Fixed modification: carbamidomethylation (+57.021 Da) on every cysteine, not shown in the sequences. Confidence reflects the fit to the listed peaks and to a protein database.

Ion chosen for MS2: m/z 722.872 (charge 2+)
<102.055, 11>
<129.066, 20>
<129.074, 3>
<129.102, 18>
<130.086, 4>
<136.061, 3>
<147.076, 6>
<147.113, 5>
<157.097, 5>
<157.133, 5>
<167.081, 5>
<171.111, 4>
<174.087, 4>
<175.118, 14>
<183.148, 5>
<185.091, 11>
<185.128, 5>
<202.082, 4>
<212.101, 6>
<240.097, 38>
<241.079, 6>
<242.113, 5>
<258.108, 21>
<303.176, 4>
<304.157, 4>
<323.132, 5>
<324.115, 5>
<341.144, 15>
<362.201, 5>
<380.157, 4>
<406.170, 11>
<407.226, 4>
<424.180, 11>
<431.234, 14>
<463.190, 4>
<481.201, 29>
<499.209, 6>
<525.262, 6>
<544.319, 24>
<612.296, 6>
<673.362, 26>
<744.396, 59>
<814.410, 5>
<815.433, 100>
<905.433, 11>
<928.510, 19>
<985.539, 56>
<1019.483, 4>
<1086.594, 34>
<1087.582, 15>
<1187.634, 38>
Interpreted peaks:
175.118  y1 +R
303.176  y2 +Q
431.234  y3 +Q
544.319  y4 +L
673.362  y5 +E
744.396  y6 +A
815.433  y7 +A
928.510  y8 +L
985.539  y9 +G
1086.594  y10 +T
1187.634  y11 +T
258.108  b2 +EQ
240.097  b2-H2O
241.079  b2-NH3
341.144  b3-H2O
499.209  b5-H2O
612.296  b6-H2O
102.055  a1
157.133  internal LA-CO
171.111  internal GL
185.128  internal LA
Suggested sequence: EQTTGLAAELQQR
Reliability: firm, 99%
Theoretical neutral mass: 1443.7318 Da
Explained intensity: 69%
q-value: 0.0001
Stretches of unproven order: E1-Q2

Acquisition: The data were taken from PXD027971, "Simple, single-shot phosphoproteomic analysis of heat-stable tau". Species in the dataset: Macaca mulatta and Rattus norvegicus. The sample: material: dorsolateral prefrontal cortex; time: 7 years of age; age group: young; extract: heat-stable fraction, total lysate (unenriched). The proteins were cleaved with trypsin. The experiment used Q Exactive as its mass spectrometer.